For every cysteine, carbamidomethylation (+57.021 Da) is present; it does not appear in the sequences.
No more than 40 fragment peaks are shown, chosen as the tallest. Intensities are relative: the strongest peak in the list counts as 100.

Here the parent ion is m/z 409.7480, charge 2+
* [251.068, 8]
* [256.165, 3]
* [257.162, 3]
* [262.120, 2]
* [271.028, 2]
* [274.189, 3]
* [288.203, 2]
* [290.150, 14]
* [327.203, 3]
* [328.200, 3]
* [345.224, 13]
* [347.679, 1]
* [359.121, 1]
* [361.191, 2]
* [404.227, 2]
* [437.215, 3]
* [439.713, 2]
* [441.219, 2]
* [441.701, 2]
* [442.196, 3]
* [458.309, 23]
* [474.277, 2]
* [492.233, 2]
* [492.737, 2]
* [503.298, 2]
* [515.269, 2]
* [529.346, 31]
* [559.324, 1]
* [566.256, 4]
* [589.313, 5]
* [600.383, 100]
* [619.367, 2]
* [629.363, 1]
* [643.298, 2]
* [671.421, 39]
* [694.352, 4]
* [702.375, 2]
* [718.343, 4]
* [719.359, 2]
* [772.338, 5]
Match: FAAALAVR [99%]
Formula: C38H63N11O9
Calculated monoisotopic mass: 817.4810 Da
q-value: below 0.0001
Residues the ladder does not order: V7-R8
Identified fragments: int AAL (256.17), y2-17 (257.16), y2 (274.19), b3 (290.15), int AAAL (327.20), y3-17 (328.20), y3 (345.22), b4 (361.19), y4 (458.31), y5 (529.35), y6 (600.38), y7 (671.42)

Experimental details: Species of origin: Myxococcus xanthus DK 1622. Conditions of this sample: strain: DK1622 background; material: cells. The proteins were cleaved with trypsin. Spectra from Orbitrap Exploris 480, fragmentation method HCD.